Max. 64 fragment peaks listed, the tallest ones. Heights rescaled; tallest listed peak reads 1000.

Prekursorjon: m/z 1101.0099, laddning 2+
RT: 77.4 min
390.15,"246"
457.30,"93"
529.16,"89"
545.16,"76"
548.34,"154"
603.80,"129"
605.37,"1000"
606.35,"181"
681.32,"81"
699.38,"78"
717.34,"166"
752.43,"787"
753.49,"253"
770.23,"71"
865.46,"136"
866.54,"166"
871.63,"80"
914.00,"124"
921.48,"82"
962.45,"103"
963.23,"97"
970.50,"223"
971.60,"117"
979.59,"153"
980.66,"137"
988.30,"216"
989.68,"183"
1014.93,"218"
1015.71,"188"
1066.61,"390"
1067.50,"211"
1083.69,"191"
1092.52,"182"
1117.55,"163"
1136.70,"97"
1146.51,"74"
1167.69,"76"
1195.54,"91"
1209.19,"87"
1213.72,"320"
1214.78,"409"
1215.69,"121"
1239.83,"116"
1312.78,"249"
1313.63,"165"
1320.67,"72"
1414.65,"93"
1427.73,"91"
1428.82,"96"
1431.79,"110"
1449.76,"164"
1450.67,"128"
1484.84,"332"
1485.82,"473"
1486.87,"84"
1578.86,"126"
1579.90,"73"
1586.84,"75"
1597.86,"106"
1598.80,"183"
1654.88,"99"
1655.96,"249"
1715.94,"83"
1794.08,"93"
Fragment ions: y4 = 390.15; y6 +SA = 548.34; y7 +G = 605.37; y8 +F = 752.43; y9 +L = 865.46; y10 +N = 979.59; y11 +S = 1066.61; y12 +F = 1213.72; y13 +V = 1312.78; y14 +D = 1427.73; y15 +G = 1484.84; y16 +L = 1597.86; y17 +G = 1654.88; y19++ +GD = 914.00; b8 = 717.34; b15 = 1449.76; b6-H2O = 529.16; b8-H2O = 699.38; b11-H2O = 970.50; b12-H2O = 1117.55; b15-H2O = 1431.79; b16-H2O = 1578.86; y10-NH3 or y20-H2O++ = 962.45; y7 isotope = 606.35; y8 isotope = 753.49; b11-H2O isotope = 971.60; y11 isotope = 1067.50; y13 isotope = 1313.63; y14 isotope = 1428.82; b15 isotope = 1450.67
Candidates:
1. TASN(+0.98)GDGLGDVFSNLFGSAGSAR	probable, 95%
Elemental formula: C92H141N27O36; Backbone bonds with an ion: 14 of 22; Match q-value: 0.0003; Protein match: Chaperone protein DnaJ (dnaJ, U1FBP9); Residues: 104-126; Protein's organism: Cutibacterium granulosum; Stretches of unproven order: T1-N4, G5-D6, S18-A19, G20-R23

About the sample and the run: Sample species: Cutibacterium granulosum DSM 20700. Digestion of the proteins employed trypsin. Spectra from Orbitrap Fusion Lumos, fragmentation method CID. Low-resolution MS/MS; allow 0.5 m/z on fragment masses.